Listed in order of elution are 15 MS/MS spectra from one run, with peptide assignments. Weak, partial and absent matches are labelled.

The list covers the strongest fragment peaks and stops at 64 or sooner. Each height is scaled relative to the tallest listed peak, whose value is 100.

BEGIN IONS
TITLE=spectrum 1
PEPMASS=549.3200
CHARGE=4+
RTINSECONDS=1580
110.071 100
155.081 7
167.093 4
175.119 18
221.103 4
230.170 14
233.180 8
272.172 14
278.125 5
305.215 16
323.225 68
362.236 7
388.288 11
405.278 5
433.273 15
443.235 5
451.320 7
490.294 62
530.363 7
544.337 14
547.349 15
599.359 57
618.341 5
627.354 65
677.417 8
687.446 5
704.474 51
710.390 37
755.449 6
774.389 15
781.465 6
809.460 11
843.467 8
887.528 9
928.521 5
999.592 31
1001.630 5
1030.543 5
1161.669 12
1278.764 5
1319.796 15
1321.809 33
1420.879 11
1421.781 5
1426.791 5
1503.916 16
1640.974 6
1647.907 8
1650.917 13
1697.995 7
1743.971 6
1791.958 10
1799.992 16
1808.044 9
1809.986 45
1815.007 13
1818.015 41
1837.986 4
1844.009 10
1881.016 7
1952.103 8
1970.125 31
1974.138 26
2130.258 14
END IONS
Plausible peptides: no reliable match

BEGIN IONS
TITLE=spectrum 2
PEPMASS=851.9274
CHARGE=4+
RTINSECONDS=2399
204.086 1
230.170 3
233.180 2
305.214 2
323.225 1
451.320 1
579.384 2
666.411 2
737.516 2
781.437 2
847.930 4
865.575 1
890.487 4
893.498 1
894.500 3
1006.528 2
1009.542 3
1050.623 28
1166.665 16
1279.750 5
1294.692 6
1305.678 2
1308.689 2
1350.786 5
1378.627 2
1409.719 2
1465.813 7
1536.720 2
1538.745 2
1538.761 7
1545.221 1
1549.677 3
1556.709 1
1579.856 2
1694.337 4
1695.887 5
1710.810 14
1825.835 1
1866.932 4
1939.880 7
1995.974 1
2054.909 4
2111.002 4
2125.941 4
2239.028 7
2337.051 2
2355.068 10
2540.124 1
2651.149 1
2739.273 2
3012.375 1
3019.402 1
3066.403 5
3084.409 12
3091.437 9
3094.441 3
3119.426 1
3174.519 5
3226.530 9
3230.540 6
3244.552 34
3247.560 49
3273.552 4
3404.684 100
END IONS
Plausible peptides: unassigned

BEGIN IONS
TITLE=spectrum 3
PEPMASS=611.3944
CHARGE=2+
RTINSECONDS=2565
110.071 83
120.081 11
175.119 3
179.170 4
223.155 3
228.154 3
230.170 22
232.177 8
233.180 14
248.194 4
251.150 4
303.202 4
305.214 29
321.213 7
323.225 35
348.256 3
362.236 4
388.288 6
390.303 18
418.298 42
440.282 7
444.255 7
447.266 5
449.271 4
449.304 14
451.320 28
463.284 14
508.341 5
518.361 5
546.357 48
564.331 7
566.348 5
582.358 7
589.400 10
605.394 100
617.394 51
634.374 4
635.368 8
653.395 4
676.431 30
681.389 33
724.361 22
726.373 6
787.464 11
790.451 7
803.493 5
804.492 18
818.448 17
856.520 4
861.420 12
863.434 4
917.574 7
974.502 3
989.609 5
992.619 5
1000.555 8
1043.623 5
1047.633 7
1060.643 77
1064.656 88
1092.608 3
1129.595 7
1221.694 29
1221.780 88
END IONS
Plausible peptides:
#1 (tmtpro)-LAGAPGK(tmtpro)	0.25
Labelled peaks: 305.214 (tag ion), 390.303 (a(1)), 418.298 (b(1)), 451.320 (y(1)), 508.341 (y(2)), 518.361 (a(3)), 546.357 (b(3)), 589.400 (a(4)), 605.394 (y(3)), 617.394 (b(4)), 676.431 (y(4)), 787.464 (y(6)-NH3), 804.492 (y(6)), 1221.780 (precursor)

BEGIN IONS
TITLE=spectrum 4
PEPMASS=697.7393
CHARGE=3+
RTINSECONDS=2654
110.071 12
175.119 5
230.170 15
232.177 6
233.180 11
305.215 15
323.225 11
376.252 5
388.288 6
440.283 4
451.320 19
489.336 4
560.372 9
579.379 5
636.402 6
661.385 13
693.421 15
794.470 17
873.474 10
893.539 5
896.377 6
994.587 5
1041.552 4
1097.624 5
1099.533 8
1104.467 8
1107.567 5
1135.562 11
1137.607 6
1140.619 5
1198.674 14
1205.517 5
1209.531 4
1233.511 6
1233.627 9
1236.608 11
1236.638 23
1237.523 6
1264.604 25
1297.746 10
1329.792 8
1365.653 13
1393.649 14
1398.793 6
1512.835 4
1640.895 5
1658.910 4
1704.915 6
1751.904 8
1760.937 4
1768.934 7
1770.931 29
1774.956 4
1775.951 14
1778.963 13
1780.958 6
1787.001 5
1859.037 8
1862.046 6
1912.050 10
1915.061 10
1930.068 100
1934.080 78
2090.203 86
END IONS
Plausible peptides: none found

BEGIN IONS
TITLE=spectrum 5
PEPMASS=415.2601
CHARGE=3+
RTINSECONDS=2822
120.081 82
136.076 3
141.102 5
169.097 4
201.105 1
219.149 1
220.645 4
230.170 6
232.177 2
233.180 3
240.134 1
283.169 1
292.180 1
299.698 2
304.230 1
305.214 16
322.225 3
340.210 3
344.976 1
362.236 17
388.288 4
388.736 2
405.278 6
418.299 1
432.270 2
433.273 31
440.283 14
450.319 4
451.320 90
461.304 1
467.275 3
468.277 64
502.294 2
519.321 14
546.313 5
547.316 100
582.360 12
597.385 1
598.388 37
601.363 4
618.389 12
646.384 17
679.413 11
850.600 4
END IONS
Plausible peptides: no peptide assigned

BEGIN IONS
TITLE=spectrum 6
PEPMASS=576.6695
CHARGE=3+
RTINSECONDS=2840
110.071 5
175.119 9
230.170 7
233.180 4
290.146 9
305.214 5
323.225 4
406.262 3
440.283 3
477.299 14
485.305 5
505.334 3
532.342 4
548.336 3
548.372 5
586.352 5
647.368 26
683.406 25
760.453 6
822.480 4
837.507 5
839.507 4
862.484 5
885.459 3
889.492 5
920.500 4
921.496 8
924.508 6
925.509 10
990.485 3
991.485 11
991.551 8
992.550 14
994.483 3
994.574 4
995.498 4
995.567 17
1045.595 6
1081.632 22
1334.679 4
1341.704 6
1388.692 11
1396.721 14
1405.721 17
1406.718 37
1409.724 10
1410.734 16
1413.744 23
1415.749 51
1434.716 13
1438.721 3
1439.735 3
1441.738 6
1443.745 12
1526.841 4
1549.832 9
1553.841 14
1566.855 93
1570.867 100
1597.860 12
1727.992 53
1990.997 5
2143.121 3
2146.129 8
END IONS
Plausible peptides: not identified

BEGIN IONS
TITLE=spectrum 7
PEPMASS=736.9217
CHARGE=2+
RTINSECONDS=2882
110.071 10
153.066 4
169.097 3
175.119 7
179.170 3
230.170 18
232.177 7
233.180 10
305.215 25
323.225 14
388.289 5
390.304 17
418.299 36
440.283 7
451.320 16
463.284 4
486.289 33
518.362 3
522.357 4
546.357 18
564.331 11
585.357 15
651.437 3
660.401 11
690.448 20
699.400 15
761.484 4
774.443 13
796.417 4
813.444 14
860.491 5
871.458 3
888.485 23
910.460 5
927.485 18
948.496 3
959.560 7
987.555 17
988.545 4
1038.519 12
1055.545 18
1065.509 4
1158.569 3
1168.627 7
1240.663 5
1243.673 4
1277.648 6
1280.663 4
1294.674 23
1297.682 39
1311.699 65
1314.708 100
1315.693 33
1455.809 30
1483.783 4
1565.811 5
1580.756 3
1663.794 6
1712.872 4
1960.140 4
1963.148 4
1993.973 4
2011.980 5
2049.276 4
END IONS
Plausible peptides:
#1 (tmtpro)-LQNM(ox)SQK(tmtpro)	0.55
Labelled peaks: 305.215 (tag ion), 390.304 (a(1)), 418.299 (b(1)), 451.320 (y(1)), 518.362 (a(2)), 546.357 (b(2)), 660.401 (b(3)), 796.417 (y(4)-NH3), 813.444 (y(4)), 910.460 (y(5)-NH3), 927.485 (y(5)), 1038.519 (y(6)-NH3), 1055.545 (y(6))

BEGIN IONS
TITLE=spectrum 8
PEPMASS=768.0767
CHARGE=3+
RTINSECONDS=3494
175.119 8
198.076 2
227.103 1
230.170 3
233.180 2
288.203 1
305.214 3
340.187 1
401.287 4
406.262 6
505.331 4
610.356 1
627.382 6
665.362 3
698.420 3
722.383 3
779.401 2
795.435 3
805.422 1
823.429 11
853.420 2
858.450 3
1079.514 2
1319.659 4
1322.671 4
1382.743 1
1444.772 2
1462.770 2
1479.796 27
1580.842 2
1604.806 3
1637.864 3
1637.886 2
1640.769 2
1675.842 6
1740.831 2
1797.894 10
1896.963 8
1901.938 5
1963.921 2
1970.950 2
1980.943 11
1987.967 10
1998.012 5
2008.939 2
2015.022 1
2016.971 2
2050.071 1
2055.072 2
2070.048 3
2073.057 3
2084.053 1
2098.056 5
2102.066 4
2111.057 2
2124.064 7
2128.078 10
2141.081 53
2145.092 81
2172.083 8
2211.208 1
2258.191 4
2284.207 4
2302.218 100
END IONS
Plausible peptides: unknown

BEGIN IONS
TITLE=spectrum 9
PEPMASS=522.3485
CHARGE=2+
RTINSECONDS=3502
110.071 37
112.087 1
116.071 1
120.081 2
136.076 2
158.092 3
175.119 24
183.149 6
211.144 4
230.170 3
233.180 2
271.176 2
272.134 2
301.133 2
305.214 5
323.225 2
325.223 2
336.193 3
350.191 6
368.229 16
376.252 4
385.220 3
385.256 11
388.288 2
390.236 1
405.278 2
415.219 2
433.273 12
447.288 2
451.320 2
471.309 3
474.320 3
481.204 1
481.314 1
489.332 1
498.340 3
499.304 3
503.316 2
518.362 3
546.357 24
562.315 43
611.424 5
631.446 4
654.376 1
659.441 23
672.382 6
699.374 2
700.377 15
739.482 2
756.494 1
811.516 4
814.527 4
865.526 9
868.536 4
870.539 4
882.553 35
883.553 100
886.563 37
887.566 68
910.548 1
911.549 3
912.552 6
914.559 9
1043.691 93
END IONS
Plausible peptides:
#1 (tmtpro)-AGLIPIR	0.90
Labelled peaks: 112.087 (imm R-NH3), 158.092 (y(1)-NH3), 175.119 (y(1)), 271.176 (y(2)-NH3), 305.214 (tag ion), 368.229 (y(3)-NH3), 376.252 (b(1)), 385.256 (y(3)), 405.278 (a(2)), 433.273 (b(2)), 481.314 (y(4)-NH3), 498.340 (y(4)), 518.362 (a(3)), 546.357 (b(3)), 611.424 (y(5)), 631.446 (a(4)), 659.441 (b(4)), 756.494 (b(5)), 1043.691 (precursor)

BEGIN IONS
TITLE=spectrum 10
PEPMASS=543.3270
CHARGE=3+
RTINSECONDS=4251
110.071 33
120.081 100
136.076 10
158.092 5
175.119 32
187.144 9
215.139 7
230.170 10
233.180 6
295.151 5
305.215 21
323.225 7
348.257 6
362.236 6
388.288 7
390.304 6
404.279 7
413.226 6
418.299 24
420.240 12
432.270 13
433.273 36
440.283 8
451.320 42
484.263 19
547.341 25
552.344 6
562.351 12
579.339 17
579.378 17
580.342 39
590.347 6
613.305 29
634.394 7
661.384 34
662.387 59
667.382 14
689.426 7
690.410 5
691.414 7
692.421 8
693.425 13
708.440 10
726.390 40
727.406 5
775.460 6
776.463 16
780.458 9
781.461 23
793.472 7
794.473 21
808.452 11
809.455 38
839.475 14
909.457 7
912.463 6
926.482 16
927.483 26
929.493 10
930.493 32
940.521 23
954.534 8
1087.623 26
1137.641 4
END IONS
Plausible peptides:
#1 (tmtpro)-LENFIQQK(tmtpro)	0.90
Labelled peaks: 120.081 (imm F), 305.215 (tag ion), 390.304 (a(1)), 418.299 (b(1)), 451.320 (y(1)), 547.341 (b(2)), 562.351 (y(2)-NH3), 579.378 (y(2)), 661.384 (b(3)), 689.426 (y(3)-H2O), 690.410 (y(3)-NH3), 780.458 (a(4)), 808.452 (b(4))

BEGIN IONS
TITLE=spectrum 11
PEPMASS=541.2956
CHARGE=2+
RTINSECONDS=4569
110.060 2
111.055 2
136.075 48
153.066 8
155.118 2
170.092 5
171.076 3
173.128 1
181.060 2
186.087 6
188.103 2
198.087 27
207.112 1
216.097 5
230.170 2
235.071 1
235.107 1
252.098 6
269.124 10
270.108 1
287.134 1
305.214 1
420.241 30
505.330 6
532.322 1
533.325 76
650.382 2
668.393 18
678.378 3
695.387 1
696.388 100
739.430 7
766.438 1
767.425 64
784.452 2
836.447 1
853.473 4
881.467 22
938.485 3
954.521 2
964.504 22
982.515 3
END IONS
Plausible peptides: unassigned

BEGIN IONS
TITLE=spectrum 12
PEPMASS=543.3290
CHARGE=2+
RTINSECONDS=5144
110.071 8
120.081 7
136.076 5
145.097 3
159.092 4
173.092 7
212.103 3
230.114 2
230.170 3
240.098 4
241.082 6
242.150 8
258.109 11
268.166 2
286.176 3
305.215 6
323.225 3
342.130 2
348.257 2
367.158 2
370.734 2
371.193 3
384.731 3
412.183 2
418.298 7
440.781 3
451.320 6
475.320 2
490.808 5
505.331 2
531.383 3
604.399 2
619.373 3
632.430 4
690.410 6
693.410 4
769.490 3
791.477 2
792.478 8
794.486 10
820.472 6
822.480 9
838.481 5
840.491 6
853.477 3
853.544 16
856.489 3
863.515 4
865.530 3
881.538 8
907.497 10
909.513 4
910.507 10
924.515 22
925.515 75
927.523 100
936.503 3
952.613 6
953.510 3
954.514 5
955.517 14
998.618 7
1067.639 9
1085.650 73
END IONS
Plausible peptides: not identified

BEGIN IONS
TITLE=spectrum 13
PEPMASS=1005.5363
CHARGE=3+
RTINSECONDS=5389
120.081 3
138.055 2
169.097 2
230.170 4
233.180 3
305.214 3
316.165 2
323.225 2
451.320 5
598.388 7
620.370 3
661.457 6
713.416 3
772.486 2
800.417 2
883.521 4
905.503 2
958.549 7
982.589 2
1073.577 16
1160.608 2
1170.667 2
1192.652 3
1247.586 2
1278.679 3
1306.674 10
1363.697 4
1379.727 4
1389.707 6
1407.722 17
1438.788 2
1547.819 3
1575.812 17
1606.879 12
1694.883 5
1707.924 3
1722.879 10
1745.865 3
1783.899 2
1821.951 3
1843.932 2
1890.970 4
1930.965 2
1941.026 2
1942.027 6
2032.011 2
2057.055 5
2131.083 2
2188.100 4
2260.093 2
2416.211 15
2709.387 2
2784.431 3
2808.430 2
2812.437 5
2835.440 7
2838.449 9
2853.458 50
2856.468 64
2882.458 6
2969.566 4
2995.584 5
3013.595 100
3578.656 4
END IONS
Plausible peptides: unassigned

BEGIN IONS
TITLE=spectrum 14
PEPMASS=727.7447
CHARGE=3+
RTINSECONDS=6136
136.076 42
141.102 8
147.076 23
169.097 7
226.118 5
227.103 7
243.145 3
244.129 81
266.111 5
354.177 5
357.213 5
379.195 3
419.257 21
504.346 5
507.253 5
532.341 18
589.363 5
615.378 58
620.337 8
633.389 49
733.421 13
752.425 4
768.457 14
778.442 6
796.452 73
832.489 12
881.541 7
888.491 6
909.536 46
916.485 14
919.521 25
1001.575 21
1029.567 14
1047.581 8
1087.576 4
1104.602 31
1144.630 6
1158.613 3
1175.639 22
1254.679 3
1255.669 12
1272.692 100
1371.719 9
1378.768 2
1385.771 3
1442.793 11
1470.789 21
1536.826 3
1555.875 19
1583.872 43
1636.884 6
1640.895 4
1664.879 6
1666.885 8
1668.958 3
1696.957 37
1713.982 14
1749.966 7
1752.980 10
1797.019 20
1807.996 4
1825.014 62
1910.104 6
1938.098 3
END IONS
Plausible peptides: unidentified

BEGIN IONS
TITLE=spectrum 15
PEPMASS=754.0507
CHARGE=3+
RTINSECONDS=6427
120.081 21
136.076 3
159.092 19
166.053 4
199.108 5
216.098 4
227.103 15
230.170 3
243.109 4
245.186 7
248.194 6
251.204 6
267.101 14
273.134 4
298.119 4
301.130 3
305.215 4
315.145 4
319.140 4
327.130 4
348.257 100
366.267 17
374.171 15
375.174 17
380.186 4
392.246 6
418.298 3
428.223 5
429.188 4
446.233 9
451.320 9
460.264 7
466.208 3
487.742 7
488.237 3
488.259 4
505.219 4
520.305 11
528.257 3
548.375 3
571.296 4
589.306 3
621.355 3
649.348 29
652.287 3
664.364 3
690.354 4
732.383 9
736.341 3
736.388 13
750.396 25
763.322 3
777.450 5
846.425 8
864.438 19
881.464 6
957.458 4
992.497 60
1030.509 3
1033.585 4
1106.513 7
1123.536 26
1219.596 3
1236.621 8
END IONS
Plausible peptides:
#1 (tmtpro)-SQETNQMLFGFNWQLL	0.99
Labelled peaks: 120.081 (imm F), 159.092 (imm W), 216.098 (TN internal), 243.109 (NQ internal), 245.186 (y(2)), 273.134 (NW-CO internal), 301.130 (NW internal), 305.215 (tag ion), 315.145 (WQ internal), 319.140 (GFN internal), 392.246 (b(1)), 429.188 (NWQ internal), 466.208 (FGFN internal), 505.219 (GFNW internal), 520.305 (b(2)), 621.355 (a(3)), 649.348 (b(3)), 732.383 (b(4)-H2O), 750.396 (b(4)), 846.425 (b(5)-H2O), 864.438 (b(5)), 992.497 (b(6)), 1106.513 (b(7)-NH3), 1123.536 (b(7)), 1219.596 (b(8)-NH3), 1236.621 (b(8))

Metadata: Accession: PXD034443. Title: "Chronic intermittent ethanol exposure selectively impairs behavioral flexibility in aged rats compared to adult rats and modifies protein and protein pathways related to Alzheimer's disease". The material is from Rattus norvegicus. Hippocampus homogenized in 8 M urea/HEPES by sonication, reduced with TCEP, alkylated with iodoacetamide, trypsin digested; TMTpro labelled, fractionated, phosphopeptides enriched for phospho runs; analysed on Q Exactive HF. Conditions of this sample: material: hippocampus; time: aged (70 weeks old at start); tmt mix: ethanol gavage and water gavage rats; fraction: 13. Enzyme used for proteolysis: trypsin. These spectra were measured on Q Exactive HF.